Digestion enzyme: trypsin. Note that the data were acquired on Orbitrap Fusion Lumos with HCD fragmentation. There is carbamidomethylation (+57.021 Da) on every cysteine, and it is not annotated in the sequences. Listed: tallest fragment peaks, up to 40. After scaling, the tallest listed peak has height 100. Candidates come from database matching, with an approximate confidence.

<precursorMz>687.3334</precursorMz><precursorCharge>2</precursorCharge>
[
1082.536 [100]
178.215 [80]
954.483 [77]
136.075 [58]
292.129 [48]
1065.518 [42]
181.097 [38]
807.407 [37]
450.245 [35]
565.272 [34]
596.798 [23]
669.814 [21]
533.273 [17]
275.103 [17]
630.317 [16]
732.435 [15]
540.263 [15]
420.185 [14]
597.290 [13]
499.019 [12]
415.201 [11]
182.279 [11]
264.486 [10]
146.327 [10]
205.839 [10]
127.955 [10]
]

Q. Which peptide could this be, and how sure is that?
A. YQQFK(+114.04)DFQR - near certain

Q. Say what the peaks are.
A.
* 450.245 = y3
* 565.272 = y4
* 807.407 = y5
* 954.483 = y6
* 1082.536 = y7
* 292.129 = b2
* 420.185 = b3
* 1065.518 = y7-NH3
* 596.798 = y8-H2O++
* 597.290 = y8-NH3++
* 275.103 = b2-NH3
* 136.075 = imm Y

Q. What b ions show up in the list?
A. b2 and b3.